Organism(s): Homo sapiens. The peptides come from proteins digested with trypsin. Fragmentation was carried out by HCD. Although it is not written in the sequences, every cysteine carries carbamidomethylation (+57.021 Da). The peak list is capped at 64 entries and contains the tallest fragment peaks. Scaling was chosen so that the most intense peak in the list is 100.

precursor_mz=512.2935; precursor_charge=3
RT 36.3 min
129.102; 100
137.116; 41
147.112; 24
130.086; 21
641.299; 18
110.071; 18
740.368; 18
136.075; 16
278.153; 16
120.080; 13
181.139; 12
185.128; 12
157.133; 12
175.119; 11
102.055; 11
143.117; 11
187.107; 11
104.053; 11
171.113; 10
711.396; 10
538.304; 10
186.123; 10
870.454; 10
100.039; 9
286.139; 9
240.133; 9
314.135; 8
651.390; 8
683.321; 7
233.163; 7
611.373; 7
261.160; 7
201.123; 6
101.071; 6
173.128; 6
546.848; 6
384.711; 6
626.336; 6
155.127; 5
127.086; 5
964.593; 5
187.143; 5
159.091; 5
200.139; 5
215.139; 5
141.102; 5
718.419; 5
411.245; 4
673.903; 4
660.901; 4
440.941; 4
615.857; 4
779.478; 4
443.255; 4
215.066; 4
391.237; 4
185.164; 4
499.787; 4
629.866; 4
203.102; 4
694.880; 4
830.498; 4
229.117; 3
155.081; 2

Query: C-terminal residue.
The residue is lysine (K).

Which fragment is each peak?
y1 = 147.112 | y2 = 278.153 | y3 = 391.237 | y4 = 538.304 | y5 = 651.390 | y6 = 779.478 | y8 = 964.593 | y9^2 = 546.848 | y10^2 = 611.373 | y11^2 = 660.901 | y11^3 = 440.941 | y12^2 = 718.419 | b1 = 100.039 | b2 = 215.066 | b3 = 314.135 | b5^2 = 286.139 | b12^2 = 694.880 | y1-H2O = 129.102 | y1-NH3 = 130.086 | imm E = 102.055 | imm M = 104.053 | imm F = 120.080

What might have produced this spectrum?
(+42.01)-GDVEKGKKIFIMK
How sure: secure, 99%